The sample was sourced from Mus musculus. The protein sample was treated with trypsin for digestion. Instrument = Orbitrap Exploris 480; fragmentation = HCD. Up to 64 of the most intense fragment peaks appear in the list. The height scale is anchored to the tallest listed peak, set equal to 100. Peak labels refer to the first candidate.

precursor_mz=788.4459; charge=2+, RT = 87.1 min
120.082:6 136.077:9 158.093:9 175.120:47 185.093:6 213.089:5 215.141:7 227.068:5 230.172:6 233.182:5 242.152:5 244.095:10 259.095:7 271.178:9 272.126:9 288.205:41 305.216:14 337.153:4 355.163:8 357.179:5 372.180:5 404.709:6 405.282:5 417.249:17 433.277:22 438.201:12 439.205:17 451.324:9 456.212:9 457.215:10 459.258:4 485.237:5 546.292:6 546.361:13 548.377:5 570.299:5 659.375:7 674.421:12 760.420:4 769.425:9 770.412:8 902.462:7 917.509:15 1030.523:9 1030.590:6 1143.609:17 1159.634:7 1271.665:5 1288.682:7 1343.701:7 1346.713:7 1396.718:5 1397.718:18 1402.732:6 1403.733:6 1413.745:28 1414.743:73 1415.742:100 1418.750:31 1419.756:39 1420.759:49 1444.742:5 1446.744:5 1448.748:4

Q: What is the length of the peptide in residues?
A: It contains 10 residues.

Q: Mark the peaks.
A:
175.120 → y1
288.205 → y2
417.249 → y3
546.292 → y4
659.375 → y5
902.462 → y7
1030.523 → y8
1143.609 → y9
433.277 → b1
546.361 → b2
674.421 → b3
917.509 → b5
1030.590 → b6
1159.634 → b7
1288.682 → b8
158.093 → y1-NH3
271.178 → y2-NH3
769.425 → y6-H2O
770.412 → y6-NH3
405.282 → a1
357.179 → int LQD
372.180 → int LEE
485.237 → int LQDQ
305.216 → whole tag

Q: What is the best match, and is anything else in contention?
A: (+304.21)-QLQDQLEEIR (99%)

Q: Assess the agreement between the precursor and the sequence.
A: Using the theoretical m/z of 788.4367, one obtains an error of +11.7 ppm.

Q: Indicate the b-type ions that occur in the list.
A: b1, b2, b3, b5, b6, b7 and b8.

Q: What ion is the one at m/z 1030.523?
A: m/z 1030.523 is identified as y8, representing the last 8 residues (QDQLEEIR), charge 1+.